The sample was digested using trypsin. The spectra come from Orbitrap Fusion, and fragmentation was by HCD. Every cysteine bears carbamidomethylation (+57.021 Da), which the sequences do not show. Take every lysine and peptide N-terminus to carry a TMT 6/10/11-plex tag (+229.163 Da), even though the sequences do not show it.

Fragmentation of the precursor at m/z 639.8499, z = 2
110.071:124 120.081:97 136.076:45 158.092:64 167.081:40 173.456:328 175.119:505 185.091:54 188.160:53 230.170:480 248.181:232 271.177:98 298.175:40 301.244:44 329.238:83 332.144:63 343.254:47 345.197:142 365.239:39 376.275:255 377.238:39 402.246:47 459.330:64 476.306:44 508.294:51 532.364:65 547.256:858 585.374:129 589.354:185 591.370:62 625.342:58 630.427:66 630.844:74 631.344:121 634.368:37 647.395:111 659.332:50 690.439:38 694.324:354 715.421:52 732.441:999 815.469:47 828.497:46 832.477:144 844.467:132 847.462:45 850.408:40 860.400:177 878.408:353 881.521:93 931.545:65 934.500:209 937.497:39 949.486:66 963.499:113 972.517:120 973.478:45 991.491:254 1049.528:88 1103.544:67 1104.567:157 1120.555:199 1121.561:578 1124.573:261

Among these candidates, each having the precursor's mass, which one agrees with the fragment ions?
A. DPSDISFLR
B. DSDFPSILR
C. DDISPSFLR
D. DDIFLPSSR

Option B: DSDFPSILR. Matched b and y ion counts: 5 for A, 10 for B, 5 for C and 4 for D.

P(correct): 99%
Peak assignments: y6 = 732.441, b3 = 547.256, y1 = 175.119, cleaved tag = 230.170, b4 = 694.324, b6 = 878.408, b7 = 991.491, y8 = 934.500, b6-H2O = 860.400, b1 = 345.197, y5 = 585.374, a7 = 963.499, y2-NH3 = 271.177, immonium F = 120.081, precursor-H2O^2 = 630.844, y1-NH3 = 158.092, int. PS = 185.091, b7-H2O = 973.478, y7 = 847.462, int. PS-H2O = 167.081, a6 = 850.408, int. PSI = 298.175